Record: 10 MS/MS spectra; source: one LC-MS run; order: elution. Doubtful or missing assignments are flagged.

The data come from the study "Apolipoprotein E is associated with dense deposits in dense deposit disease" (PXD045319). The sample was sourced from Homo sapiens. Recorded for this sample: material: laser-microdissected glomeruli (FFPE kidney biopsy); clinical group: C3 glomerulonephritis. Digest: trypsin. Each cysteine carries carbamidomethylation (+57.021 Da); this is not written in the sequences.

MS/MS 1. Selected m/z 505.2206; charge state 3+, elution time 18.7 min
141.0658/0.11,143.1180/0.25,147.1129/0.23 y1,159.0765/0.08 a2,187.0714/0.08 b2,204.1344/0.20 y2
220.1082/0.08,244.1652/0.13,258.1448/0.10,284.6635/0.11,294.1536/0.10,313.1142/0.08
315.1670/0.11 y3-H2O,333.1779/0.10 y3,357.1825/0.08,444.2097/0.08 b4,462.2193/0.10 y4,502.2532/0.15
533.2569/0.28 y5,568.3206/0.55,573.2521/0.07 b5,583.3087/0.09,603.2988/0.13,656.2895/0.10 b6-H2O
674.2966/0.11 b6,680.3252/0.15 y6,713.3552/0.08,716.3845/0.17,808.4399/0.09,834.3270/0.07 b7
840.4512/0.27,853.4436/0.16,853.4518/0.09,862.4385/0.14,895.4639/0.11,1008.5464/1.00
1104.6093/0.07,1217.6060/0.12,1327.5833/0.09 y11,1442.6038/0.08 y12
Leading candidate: ADDK(me)ETCFAEEGK, low; alternatively ADDKE(me)TCFAEEGK, very low; alternatively ADD(me)KETCFAEEGK, very low
The site of the modification is ambiguous.

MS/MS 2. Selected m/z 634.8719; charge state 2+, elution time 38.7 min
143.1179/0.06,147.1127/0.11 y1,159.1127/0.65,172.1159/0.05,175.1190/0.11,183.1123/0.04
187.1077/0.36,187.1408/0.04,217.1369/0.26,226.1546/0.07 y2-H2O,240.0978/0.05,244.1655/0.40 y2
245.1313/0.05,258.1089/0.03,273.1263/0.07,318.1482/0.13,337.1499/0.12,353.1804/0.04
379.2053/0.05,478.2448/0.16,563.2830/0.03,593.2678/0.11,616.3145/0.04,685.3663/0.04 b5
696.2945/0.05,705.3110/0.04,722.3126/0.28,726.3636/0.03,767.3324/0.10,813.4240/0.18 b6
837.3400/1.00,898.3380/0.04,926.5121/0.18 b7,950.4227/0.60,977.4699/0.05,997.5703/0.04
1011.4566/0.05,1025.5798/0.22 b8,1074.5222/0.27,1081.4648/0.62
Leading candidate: WEK(me)VQQLVPK, moderate; alternatively WE(me)KVQQLVPK, very low
The site of the modification is ambiguous.

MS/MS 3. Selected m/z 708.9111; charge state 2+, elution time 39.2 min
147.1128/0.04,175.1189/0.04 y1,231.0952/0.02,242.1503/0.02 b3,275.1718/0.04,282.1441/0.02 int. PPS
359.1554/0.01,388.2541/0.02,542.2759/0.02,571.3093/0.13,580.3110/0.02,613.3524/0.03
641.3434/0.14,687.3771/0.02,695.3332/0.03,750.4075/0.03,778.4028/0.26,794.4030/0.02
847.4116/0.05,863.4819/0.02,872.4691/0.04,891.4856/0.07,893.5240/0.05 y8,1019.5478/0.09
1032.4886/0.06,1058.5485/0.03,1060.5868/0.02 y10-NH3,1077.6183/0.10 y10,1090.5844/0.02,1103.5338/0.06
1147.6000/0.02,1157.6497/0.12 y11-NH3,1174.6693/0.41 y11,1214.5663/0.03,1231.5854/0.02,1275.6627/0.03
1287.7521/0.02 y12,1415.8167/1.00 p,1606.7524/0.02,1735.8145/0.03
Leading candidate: GALPPSPALPRPSR with an M+1 precursor, high

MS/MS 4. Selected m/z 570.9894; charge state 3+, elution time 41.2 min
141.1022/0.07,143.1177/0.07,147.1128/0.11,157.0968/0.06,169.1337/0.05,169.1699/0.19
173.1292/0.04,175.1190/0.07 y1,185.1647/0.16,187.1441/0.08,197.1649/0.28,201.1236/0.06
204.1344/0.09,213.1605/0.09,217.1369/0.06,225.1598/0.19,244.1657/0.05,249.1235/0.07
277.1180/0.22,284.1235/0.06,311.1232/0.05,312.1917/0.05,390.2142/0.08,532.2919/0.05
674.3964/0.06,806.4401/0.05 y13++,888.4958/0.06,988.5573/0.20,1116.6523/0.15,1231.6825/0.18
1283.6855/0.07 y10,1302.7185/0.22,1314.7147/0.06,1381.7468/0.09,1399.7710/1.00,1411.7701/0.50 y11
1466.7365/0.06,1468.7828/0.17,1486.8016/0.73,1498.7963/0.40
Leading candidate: VSLQTLR(me)DSVYIFR, very low; alternatively VSLQTLRD(me)SVYIFR, very low
The site of the modification is ambiguous.

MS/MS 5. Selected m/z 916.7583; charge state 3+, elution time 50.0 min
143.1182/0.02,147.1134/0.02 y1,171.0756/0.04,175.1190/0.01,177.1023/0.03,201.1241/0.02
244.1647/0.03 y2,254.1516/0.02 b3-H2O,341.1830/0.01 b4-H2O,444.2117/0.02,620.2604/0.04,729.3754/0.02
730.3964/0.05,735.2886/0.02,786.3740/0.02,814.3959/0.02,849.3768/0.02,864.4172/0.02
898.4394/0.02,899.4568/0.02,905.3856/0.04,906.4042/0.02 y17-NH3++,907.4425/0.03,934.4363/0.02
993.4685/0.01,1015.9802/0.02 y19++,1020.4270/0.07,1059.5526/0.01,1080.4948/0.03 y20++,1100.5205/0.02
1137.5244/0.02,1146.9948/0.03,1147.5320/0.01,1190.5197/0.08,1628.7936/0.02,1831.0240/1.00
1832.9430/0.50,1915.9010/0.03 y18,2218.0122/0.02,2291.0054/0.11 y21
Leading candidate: GTLSVMEDSAQEIATCNSRN(deam)GNPAPK, very low; alternatively GTLSVMEDSAQ(deam)EIATCNSRNGNPAPK, very low
The site of the modification is ambiguous.

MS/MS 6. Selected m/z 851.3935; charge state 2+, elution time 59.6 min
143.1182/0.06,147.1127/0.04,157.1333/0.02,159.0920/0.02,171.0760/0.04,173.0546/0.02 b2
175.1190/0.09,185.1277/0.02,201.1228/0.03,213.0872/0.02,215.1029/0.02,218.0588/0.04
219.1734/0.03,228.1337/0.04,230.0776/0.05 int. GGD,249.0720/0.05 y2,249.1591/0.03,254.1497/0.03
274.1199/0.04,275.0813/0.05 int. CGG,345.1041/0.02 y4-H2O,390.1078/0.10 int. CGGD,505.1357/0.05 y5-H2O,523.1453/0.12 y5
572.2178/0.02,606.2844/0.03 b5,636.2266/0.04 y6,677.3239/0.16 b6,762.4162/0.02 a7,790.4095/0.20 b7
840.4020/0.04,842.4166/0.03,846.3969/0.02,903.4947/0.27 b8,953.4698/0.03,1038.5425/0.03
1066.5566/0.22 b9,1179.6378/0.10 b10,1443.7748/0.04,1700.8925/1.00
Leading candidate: GDYQK(me)ALLYLCGGDD, high
Precursor error: +0.5 ppm

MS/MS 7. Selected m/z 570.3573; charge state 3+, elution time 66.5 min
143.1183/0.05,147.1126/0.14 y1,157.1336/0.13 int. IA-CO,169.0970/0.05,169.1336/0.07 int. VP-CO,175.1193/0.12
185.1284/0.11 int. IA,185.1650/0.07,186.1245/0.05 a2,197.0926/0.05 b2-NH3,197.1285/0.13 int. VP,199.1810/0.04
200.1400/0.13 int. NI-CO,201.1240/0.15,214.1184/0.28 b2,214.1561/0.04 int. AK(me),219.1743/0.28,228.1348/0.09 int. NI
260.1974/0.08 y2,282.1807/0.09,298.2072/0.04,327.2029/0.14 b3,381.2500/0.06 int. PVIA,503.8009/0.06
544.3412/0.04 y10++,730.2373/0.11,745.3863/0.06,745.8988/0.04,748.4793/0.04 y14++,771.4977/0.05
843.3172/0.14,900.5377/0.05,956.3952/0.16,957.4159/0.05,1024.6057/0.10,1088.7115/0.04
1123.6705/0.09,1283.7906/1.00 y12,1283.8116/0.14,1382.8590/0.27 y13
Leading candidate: VNIVPVIAK(me)ADTLTLK, very low

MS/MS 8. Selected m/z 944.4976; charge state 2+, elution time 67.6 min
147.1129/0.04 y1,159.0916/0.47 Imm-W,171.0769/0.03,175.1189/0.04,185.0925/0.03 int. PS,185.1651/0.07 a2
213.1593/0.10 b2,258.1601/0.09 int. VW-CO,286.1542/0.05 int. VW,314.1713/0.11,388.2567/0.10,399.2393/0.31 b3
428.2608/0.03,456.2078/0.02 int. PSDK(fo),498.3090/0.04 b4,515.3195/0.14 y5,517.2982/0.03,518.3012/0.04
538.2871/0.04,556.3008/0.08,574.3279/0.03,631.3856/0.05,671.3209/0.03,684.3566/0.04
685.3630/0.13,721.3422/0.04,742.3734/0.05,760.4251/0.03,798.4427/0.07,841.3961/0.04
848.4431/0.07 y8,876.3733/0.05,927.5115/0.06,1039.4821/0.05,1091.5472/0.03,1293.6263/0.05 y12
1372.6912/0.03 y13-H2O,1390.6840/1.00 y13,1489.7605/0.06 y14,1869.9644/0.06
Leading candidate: LVWVPSDK(fo)SGFEPASLK, low

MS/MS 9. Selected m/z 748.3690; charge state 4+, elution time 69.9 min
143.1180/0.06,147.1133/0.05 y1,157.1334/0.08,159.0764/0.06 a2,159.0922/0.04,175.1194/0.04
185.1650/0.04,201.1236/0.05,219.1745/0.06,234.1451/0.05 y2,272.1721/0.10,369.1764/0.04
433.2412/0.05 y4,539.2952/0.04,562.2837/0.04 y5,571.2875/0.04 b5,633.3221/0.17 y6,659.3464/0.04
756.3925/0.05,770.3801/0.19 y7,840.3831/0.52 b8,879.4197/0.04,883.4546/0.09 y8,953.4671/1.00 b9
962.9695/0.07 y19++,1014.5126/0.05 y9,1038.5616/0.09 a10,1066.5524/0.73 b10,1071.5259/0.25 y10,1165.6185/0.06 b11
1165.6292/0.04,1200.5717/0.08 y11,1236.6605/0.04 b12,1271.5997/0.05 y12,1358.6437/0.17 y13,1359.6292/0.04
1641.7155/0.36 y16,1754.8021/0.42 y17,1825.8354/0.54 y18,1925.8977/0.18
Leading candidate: DADLRPGDIIVAIN(-nh3)GESAEGMLHAEAQSK, moderate

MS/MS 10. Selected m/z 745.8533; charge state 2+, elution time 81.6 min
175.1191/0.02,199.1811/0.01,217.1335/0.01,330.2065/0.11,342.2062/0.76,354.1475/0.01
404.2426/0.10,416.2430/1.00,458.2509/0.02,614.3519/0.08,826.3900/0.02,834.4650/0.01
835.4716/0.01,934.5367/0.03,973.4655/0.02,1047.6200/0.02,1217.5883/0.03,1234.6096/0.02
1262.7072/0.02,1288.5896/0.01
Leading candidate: no peptide assigned